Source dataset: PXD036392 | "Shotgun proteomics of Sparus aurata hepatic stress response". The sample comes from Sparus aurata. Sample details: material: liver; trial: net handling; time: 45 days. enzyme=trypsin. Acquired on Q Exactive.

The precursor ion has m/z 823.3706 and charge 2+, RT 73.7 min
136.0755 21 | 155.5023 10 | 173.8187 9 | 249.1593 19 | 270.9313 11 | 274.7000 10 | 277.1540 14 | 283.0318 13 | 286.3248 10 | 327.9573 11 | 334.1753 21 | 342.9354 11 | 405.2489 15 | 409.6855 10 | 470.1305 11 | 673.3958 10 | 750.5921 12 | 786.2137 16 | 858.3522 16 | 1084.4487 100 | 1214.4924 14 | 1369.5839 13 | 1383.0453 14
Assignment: IYGVEPEGAC[+57.0215]TMYR 90%
Mods: carbamidomethylation on C10
Formula: C71H108N18O23S2
Theoretical neutral mass: 1644.7276 Da
Matched intensity: 52%
Cleavages seen: 4 of 13
From protein: L-serine deaminase (srr, A0A671YXE8)
Residues: 206-219
Species: Sparus aurata
Peak assignments: 136.0755: imm. Y; 249.1593: a2; 277.1540: b2; 334.1753: b3; 858.3522: y7; 1084.4487: y9; 1369.5839: y12